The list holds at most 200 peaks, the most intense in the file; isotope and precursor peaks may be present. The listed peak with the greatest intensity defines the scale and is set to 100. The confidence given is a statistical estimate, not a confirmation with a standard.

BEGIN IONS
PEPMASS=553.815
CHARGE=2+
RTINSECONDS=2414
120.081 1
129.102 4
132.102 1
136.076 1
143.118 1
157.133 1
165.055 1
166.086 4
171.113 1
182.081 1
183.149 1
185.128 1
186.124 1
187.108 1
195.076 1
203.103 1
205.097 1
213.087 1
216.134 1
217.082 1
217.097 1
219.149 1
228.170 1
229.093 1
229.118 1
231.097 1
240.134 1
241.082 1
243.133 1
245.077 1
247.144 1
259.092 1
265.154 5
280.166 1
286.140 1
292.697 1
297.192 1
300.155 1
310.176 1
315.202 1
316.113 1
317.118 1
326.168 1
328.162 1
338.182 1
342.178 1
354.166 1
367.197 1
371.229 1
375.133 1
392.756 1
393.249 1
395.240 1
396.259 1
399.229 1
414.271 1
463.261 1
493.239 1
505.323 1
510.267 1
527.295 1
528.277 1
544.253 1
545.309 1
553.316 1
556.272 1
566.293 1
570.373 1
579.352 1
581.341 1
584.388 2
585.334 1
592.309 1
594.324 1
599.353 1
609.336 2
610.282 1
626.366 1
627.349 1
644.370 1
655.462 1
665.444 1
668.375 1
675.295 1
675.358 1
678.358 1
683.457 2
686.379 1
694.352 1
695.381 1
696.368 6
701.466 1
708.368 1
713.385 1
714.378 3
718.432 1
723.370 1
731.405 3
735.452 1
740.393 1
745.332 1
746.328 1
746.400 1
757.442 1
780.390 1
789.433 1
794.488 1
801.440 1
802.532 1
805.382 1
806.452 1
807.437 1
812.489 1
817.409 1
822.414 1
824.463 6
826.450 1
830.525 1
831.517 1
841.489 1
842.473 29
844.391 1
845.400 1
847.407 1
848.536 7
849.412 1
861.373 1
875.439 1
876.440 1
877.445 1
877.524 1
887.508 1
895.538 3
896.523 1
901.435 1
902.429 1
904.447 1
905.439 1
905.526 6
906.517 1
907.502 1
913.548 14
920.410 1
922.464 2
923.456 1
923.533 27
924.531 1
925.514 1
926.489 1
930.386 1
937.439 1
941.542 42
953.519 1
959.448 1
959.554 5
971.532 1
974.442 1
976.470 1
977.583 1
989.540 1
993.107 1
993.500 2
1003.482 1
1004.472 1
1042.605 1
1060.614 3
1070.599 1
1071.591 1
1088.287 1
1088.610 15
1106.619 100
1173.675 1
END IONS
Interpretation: EELRVSKVF
How sure: secure, 99%
Not ruled out: -
Modifications: none | Formula: C50H83N13O15 | Calculated monoisotopic mass: 1105.6132 Da | Share of listed intensity explained: 78% | Bonds covered: 8 of 8 | Stretches of unproven order: none
Explained peaks: y1+ = 166.09, y2+ = 265.15, y3+ = 393.25, y5+ = 579.35, y6+ = 735.45, y7+ = 848.54, y8+ = 977.58, b2+ = 259.09, b4+ = 528.28, b5+ = 627.35, b6+ = 714.38, b7+ = 842.47, b8+ = 941.54, y2-H2O+ = 247.14, y7-H2O+ = 830.53, y7-NH3+ = 831.52, b2-H2O+ = 241.08, b3-H2O+ = 354.17, b4-H2O+ = 510.27, b5-H2O+ = 609.34, b6-H2O+ = 696.37, b7-H2O+ = 824.46, b8-H2O+ = 923.53, a2+ = 231.10, a5+ = 599.35, a6+ = 686.38, a8+ = 913.55, p+ = 1106.62, internal VS = 187.11, internal SK = 216.13, internal KV = 228.17, internal EL = 243.13, internal VSK-H2O = 297.19, internal VSK = 315.20, internal VSKV = 414.27, imm(F) = 120.08, b8-H2O+ isotope = 924.53

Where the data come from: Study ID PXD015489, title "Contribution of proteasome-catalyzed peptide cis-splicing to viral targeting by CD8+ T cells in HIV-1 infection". Material from Homo sapiens was analysed. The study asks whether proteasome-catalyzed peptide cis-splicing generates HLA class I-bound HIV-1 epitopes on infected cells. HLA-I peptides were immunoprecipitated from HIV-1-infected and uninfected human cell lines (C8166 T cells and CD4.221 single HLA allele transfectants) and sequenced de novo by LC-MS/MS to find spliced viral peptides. Cells lysed, HLA-I complexes immunoprecipitated with W6/32, peptides acid-eluted, RP-HPLC fractionated (odd/even pools without beta2-microglobulin), label-free LC-MS/MS on Orbitrap Fusion Lumos with de novo sequencing. Enzyme field: none; sample not digested. Note that the instrument was Orbitrap Fusion Lumos.